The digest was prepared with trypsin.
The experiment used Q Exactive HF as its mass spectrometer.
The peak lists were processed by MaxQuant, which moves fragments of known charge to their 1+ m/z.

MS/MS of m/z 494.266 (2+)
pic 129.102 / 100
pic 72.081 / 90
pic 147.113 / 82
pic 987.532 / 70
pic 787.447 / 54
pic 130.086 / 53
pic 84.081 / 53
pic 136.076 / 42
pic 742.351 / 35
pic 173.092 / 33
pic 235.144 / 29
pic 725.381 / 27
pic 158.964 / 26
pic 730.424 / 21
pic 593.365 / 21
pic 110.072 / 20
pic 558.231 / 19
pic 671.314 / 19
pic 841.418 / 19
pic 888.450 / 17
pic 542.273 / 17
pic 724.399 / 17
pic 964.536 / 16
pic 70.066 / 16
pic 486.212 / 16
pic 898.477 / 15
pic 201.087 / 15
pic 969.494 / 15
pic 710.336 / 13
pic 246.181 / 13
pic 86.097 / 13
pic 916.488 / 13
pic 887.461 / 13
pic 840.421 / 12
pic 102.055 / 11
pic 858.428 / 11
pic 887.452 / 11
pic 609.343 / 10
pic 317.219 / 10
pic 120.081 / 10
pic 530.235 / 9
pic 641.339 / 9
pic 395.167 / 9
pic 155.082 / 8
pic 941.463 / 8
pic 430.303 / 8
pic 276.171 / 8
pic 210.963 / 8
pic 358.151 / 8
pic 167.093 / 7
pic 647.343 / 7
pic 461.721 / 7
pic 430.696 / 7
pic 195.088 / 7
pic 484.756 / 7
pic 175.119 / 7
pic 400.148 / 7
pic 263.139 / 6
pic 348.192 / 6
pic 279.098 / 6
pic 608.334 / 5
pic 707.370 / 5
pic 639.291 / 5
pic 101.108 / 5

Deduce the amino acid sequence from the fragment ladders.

The neutral mass of the precursor (m/z 494.266, 2+) is 986.517 Da.

y ladder, starting at 19.018 for water plus a proton, read from the C-terminus:
y1 147.113: +128.095 = K
y2 246.181: +99.068 = V
y3 317.219: +71.038 = A
y4 430.303: +113.084 = L/I
y5 593.365: +163.062 = Y
y6 730.424: +137.059 = H
y7 787.447: +57.023 = G
y8 916.488: +129.041 = E
What is left from the last y ion to MH+: 71.04 = A

b ions read from the N-terminal end; the starting point is a proton (1.007):
b2 201.087: +200.080 = a gap (could be A + E, in either order)
b4 395.167: +194.080 = a gap (could be G + H, in either order)
b5 558.231: +163.064 = Y
b6 671.314: +113.083 = L/I
b7 742.351: +71.037 = A
b8 841.418: +99.067 = V
From: last b ion; to: whole peptide (MH+ - H2O); difference: 128.10 = K

The matched peptide reads AEGHYIAVK and has a calculated mass of 986.519 Da. The masses do not tell L from I, so that choice is not read from the ladders.

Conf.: 99%
Labelled peaks:
129.102,y1-H2O
72.081,Imm-V
147.113,y1
787.447,y7
130.086,y1-NH3
84.081,Imm-K-NH3
136.076,Imm-Y
742.351,b7
173.092,a2
730.424,y6
593.365,y5
110.072,Imm-H
558.231,b5
671.314,b6
841.418,b8
898.477,y8-H2O
201.087,b2
246.181,y2
86.097,Imm-L/I
916.488,y8
102.055,Imm-E
317.219,y3
530.235,a5
395.167,b4
430.303,y4
358.151,int(GHY)
167.093,int(GH-CO)
195.088,int(GH)
348.192,int(YIA)
101.108,Imm-K